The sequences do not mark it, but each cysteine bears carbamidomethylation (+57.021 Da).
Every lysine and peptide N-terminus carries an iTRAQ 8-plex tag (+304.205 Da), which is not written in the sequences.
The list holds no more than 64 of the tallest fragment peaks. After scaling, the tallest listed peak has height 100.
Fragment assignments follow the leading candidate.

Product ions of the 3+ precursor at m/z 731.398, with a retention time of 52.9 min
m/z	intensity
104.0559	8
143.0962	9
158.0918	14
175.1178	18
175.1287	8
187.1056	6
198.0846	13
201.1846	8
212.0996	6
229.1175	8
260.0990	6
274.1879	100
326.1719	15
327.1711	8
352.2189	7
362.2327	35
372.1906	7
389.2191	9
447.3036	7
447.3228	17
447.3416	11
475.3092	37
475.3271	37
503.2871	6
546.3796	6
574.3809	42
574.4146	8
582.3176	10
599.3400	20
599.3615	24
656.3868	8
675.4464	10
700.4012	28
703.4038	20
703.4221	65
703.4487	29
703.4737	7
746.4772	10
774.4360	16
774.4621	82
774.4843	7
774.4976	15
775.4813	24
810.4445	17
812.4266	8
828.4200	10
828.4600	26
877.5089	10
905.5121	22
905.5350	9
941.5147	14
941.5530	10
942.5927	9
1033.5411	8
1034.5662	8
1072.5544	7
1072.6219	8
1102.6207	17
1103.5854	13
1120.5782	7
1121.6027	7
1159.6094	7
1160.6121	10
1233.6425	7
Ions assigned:
175.1178,y1
274.1879,y2
389.2191,y3
599.3615,y5
700.4012,y6
828.4600,y7
941.5530,y8
1159.6094,y10
362.2327,b1
475.3271,b2
574.3809,b3
703.4221,b4
774.4621,b5
905.5121,b6
1120.5782,b8
158.0918,y1-NH3
372.1906,y3-NH3
582.3176,y5-NH3
810.4445,y7-H2O
1103.5854,b8-NH3
1233.6425,b9-H2O
447.3228,a2
746.4772,a5
877.5089,a6
229.1175,int. VE
326.1719,int. PLD
Proposed peptide: GLVEAMQSMLQTPLDVR
Confidence: 0.99
Molecular formula: C87[13C]7H162N25[15N]O29S2
Matched intensity: 60%
Cleavages seen: 15 of 16
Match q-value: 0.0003
Protein: Tripartite motif containing 14 (TRIM14, A0ABI7WSX4)
Taxon: Felis catus

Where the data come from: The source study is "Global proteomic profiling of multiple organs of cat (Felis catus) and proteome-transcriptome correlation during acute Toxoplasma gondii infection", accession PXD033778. organism=Felis catus. Sample details: time: 7 days post-infection. The protein sample was treated with trypsin for digestion. MS used: TripleTOF 5600.